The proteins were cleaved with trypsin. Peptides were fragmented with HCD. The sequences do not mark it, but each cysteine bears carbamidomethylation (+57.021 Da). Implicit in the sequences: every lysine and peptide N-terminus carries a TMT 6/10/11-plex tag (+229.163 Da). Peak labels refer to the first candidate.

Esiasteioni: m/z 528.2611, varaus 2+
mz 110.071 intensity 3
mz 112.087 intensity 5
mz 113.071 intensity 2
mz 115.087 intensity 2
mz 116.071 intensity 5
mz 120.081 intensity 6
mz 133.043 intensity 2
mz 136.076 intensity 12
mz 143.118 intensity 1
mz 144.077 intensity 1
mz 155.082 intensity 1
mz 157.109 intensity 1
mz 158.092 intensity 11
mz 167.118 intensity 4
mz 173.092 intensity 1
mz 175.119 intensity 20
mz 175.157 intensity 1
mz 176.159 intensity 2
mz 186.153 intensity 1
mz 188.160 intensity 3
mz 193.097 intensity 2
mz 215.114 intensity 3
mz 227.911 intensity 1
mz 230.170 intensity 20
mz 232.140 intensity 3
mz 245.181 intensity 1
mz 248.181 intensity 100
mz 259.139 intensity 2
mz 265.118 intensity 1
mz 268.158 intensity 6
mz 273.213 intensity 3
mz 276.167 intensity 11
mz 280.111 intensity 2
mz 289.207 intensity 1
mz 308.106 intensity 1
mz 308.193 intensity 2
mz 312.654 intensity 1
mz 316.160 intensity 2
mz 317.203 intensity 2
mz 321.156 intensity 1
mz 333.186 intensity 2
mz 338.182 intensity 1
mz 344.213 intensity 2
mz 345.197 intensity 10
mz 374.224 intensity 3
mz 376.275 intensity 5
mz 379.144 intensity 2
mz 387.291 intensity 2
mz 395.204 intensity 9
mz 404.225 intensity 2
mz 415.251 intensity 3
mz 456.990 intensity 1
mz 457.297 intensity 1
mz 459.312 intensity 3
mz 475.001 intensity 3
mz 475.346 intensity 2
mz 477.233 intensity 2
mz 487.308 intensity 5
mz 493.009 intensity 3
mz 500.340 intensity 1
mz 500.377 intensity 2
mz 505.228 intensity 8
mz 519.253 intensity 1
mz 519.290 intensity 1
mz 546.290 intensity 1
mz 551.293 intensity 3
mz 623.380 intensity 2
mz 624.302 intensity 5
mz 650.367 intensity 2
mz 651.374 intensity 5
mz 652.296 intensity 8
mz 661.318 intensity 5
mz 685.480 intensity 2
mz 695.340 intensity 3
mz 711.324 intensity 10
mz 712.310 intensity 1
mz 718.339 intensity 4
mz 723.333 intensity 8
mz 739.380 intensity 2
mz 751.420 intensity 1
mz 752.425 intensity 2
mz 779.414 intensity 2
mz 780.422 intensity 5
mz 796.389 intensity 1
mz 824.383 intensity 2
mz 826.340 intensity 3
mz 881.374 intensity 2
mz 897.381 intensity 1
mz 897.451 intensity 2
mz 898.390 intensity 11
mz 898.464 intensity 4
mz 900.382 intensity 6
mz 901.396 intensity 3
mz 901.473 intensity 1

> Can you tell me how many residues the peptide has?
It contains 7 residues.

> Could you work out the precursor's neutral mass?
1054.508 Da, found by subtracting 1.00728 from the m/z and multiplying the difference by 2.

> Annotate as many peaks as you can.
mz,ion
175.12,y1
232.14,y2
333.19,y3
404.23,y4
551.29,y5
711.32,y6
345.20,b1
505.23,b2
652.30,b3
723.33,b4
824.38,b5
157.11,y1-H2O
158.09,y1-NH3
215.11,y2-NH3
316.16,y3-NH3
317.20,a1
477.23,a2
624.30,a3
695.34,a4
796.39,a5
519.25,precursor-H2O++
379.14,CFA internal
112.09,R-NH3 immonium
120.08,F immonium
133.04,C(cam) immonium
230.17,intact tag

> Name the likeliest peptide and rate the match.
DCFATGR, probability 0.99

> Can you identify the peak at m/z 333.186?
m/z 333.186 corresponds to y3, i.e. the last 3 residues (TGR), charge 1+.

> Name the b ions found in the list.
b1, b2, b3, b4 and b5.

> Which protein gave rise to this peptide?
Tripartite motif-containing protein 14 (TRIM14, Q14142), residues 315 to 321.

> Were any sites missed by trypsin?
None present.